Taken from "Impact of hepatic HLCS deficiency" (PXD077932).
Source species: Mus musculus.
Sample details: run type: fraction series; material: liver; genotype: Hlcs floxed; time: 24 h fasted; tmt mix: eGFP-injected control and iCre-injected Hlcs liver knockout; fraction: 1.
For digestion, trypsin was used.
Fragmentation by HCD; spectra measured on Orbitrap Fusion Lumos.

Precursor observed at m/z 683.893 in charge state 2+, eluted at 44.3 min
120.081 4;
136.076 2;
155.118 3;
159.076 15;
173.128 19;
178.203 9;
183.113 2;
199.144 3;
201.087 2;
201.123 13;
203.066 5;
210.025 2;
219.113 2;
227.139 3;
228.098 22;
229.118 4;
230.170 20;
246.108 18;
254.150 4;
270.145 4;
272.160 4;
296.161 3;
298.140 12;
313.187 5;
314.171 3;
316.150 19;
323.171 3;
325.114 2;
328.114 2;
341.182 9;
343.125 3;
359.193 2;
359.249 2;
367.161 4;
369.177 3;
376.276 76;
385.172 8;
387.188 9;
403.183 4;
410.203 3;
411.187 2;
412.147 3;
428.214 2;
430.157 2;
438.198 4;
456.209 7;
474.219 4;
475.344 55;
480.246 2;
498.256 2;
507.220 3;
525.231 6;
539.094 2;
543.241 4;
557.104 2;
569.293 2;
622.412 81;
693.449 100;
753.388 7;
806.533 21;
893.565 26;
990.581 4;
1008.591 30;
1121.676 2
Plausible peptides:
- SASIDSLAFVK[TMT6plex] 99%
PTMs: a TMT 6/10/11-plex tag on K11
Chemical formula: C59[13C]4H104N13[15N]O19
Calculated monoisotopic mass: 1365.7707 Da
Bonds covered: 9 of 10
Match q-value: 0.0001
Protein: Carnitine O-acetyltransferase (Crat, P47934)
Location: 470-480
Protein's organism: Mus musculus
Neutral mass: 1365.771 Da
Labelled peaks:
- y4, 693.449
- y3, 622.412
- y1, 376.276
- y2, 475.344
- y7, 1008.591
- y6, 893.565
- b3-H2O, 228.098
- y5, 806.533
- intact tag, 230.170
- internal SI-CO, 173.128
- internal SID, 316.150
- b3, 246.108
- b2, 159.076
- internal SI, 201.123
- internal SID-H2O, 298.140
- b4-H2O, 341.182
- internal ASID, 387.188
- b5-H2O, 456.209
- internal DS, 203.066
- F immonium, 120.081
- b6-H2O, 543.241
- internal SIDS, 403.183
- internal ASI, 272.160
- internal ASI-H2O, 254.150
- b5, 474.219
- y7-H2O, 990.581
- internal ID, 229.118
- internal SI-H2O, 183.113
- b4, 359.193
- y8, 1121.676
- internal AF, 219.113
- y1-NH3, 359.249